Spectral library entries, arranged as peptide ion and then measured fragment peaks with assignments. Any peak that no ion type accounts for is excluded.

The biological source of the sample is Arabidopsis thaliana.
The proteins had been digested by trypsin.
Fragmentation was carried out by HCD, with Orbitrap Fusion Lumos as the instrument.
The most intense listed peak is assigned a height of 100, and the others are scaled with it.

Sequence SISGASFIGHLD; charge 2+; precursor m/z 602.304
[110.07,6] "imm H", [120.08,7] "imm F", [173.13,100] "a(2)", [198.09,4] "SGA-H2O internal", [201.12,27] "b(2)", [216.10,5] "SGA internal", [308.17,12] "IGH internal", [384.19,13] "y(3)",
[441.21,20] "y(4)", [554.30,8] "y(5)", [701.37,6] "y(6)", [788.40,9] "y(7)", [916.45,7] "y(9)", [1003.49,29] "y(10)"
How sure: 99%

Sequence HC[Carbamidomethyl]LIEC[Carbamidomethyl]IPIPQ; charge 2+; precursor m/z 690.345
[110.07,2] "imm H", [130.05,2] "y(1)-NH3", [147.08,16] "y(1)", [227.10,6] "y(2)-NH3", [244.13,100] "y(2)", [298.10,9] "b(2)", [411.18,4] "b(3)", [524.26,6] "b(4)",
[653.32,5] "b(5)", [813.34,14] "b(6)", [898.43,4] "a(7)", [926.43,14] "b(7)", [1023.48,5] "b(8)", [1136.56,6] "b(9)"
How sure: 99%

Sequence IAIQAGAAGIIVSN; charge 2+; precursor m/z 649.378
[133.06,67] "y(1)", [185.13,22] "b(2)", [202.08,16] "y(2)-H2O", [203.07,58] "y(2)-NH3", [220.09,100] "y(2)", [242.15,70] "AGI internal", [313.19,17] "AIQ internal", [355.23,52] "AGII internal",
[384.22,17] "AIQA internal", [426.27,12] "b(4)", [554.33,16] "b(6)", [625.36,21] "b(7)", [696.40,13] "b(8)", [753.43,66] "b(9)", [866.51,43] "b(10)"
How sure: 99%

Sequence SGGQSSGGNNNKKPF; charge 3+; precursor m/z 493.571
[115.05,5] "GG internal", [117.07,18] "a(2)", [120.08,7] "imm F", [145.06,43] "b(2)", [147.08,8] "SS-CO internal", [157.06,8] "SS-H2O internal", [175.07,6] "SS internal", [186.09,19] "GQ internal",
[202.08,11] "b(3)", [243.11,4] "GGQ internal", [243.14,4] "NK internal", [263.14,100] "y(2)", [330.14,7] "b(4)", [391.23,11] "y(3)", [488.25,26] "y(9)²⁺", [523.26,7] "y(10)-NH3²⁺",
[531.77,22] "y(10)²⁺", [566.77,6] "y(11)-NH3²⁺", [575.29,29] "y(11)²⁺", [630.80,9] "y(12)-NH3²⁺", [639.31,5] "y(12)²⁺", [667.83,7] "y(13)²⁺", [696.34,8] "y(14)²⁺"
How sure: 99%

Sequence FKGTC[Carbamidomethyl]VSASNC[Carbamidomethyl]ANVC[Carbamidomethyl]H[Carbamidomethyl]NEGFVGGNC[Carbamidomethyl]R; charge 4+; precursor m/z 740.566
[110.07,5] "imm H", [120.08,31] "imm F", [131.08,7] "GT-CO internal", [133.04,12] "imm C(cam)", [158.09,7] "y(1)-NH3", [159.08,8] "GT internal", [175.12,21] "y(1)", [301.10,10] "GTC[Carbamidomethyl]-H2O internal",
[319.11,10] "GTC[Carbamidomethyl] internal", [355.12,9] "C[Carbamidomethyl]H[Carbamidomethyl] internal", [506.22,11] "y(4)", [546.20,8] "y(5)-NH3", [563.24,100] "y(5)", [594.27,10] "b(5)", [652.29,13] "y(11)²⁺", [662.30,38] "y(6)",
[693.33,19] "b(6)", [732.31,22] "y(12)²⁺", [762.36,9] "b(7)-H2O", [809.36,13] "y(7)", [830.34,10] "y(14)-NH3²⁺", [838.85,26] "y(14)²⁺", [866.39,38] "y(8)", [874.37,12] "y(15)²⁺",
[874.87,16] "y(15)²⁺ 13C", [954.38,21] "y(16)²⁺", [995.43,12] "y(9)", [1109.48,26] "y(10)", [1303.58,11] "y(11)", [1463.60,8] "y(12)"
How sure: 90%